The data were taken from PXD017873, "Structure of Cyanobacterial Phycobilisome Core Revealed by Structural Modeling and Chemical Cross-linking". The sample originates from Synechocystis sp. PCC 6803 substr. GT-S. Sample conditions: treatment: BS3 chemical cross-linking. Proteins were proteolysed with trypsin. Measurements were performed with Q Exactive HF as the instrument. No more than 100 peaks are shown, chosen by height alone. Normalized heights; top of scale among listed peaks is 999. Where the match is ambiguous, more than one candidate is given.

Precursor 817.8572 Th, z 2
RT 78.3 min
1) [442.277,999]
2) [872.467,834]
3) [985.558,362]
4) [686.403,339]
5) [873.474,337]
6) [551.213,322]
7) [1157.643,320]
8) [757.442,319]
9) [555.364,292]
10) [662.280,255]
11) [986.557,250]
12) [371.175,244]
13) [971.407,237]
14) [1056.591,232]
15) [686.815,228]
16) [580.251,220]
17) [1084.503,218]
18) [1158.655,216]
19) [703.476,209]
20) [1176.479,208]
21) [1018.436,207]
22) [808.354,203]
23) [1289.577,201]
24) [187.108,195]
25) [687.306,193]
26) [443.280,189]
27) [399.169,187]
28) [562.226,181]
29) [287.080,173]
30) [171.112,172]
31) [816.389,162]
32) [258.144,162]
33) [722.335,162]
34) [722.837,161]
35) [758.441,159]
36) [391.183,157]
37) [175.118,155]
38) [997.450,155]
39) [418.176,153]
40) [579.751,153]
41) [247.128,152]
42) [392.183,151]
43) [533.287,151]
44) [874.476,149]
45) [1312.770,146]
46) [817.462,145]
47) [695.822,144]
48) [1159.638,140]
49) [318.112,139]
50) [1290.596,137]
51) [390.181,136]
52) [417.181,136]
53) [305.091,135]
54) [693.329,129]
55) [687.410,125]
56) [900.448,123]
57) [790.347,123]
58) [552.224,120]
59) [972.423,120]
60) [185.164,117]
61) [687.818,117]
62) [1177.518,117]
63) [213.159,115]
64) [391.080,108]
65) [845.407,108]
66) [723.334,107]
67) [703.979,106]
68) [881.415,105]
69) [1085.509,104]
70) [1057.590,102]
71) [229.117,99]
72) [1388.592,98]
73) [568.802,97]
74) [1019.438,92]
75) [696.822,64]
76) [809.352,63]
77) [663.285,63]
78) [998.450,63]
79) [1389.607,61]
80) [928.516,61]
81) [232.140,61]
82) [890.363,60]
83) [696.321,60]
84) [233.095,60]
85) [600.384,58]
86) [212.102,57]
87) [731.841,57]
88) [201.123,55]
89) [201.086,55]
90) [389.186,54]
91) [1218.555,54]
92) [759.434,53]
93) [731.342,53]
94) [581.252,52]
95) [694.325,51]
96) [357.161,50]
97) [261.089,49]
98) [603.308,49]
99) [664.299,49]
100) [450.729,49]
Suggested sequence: EMGVYLDYIC[Carbamidomethyl]SGLS[Formyl]
Assignment confidence: fairly confident
Modifications: carbamidomethylation on C10 and formylation on S14 | Chemical formula: C71H107N15O25S2 | Theoretical neutral mass: 1633.7004 Da | Backbone bonds with an ion: 10 of 13 | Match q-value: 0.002 | Protein match: Allophycocyanin beta chain (apcB, Q01952) | Location: 148-161 | Neutral mass: 1633.700 Da
Ion assignments: 229.117 y2-H2O, 233.095 a2, 247.128 y2, 258.144 int. SGL, 261.089 b2, 287.080 int. C[Carbamidomethyl]SG-H2O, 305.091 int. C[Carbamidomethyl]SG, 318.112 b3, 389.186 a4, 391.183 y4, 392.183 int. YLD, 399.169 b4-H2O, 417.181 b4, 418.176 int. IC[Carbamidomethyl]SG, 551.213 y5, 562.226 b5-H2O, 580.251 b5, 581.252 b5 iso1, 664.299 y6, 693.329 b6, 790.347 b7-H2O, 808.354 b7, 809.352 b7 iso1, 971.407 b8, 1084.503 b9, 1085.509 b9 iso1, 1218.555 y10, 1388.592 b12, 1389.607 b12 iso1